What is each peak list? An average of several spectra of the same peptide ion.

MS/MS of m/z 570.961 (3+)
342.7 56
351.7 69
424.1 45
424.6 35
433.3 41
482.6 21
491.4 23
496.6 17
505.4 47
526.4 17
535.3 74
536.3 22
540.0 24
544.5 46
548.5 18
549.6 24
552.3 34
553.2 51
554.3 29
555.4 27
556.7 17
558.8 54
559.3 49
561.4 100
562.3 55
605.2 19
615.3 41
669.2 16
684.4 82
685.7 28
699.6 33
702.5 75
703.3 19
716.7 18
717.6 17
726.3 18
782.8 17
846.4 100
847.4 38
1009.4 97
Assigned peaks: y5 at 605.2, y6 at 702.5, y6^2 at 351.7, y7^2 at 433.3, y11^2 at 685.7, b7 at 846.4, b7^2 at 424.1, b8 at 1009.4, b8^2 at 505.4, b11^2 at 669.2, y12-H2O^2 at 726.3, b5-H2O at 552.3, b7 13C at 847.4
Best hit: KLVNDFEYPTESLR
ID confidence: 90%
Formula: C77H119N19O25
Intensity explained: 39%
Bonds covered: 5 of 13
Protein match: Hexokinase-2 (hxk2, P50521)

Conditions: Organism of origin: Schizosaccharomyces pombe. Fragmented using CID. Fragment tolerance: 0.5 m/z.